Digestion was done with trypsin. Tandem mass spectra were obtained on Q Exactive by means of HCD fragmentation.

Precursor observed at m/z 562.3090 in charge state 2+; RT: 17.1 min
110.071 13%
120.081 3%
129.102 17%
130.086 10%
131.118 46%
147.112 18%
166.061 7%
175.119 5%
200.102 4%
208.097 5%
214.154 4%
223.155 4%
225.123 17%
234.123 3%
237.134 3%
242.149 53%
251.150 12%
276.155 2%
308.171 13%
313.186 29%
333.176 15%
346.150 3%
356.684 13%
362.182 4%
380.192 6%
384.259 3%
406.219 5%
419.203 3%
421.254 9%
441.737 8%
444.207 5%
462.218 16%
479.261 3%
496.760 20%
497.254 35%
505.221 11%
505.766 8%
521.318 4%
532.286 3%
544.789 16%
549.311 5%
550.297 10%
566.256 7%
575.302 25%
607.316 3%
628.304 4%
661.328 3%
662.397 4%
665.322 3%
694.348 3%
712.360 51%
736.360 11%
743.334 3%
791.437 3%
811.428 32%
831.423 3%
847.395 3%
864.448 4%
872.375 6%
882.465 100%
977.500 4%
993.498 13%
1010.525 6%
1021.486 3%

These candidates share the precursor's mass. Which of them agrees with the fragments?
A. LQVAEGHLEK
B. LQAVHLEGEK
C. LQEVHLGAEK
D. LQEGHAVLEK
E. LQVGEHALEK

Choice B, LQAVHLEGEK. Matched b and y fragment ions: 10 for A, 19 for B, 9 for C, 8 for D and 8 for E.

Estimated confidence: 0.99
Interpreted peaks:
110.071,imm(H)
129.102,y1-H2O
130.086,y1-NH3
147.112,y1
200.102,int(QA)
214.154,a2
223.155,int(HL-CO)
225.123,b2-NH3
237.134,int(VH)
242.149,b2
251.150,int(HL)
276.155,y2
308.171,int(AVH)
313.186,b3
333.176,y3
356.684,y6(2+)
362.182,int(HLE-H2O)
380.192,int(HLE)
406.219,y7(2+)
421.254,int(AVHL)
441.737,y8(2+)
444.207,y4-H2O
462.218,y4
479.261,int(VHLE)
496.760,y9-H2O(2+)
497.254,y9-NH3(2+)
505.766,y9(2+)
521.318,a5
532.286,b5-NH3
549.311,b5
575.302,y5
662.397,b6
694.348,y6-H2O
712.360,y6
791.437,b7
811.428,y7
864.448,y8-H2O
882.465,y8
977.500,b9
993.498,y9-NH3
1010.525,y9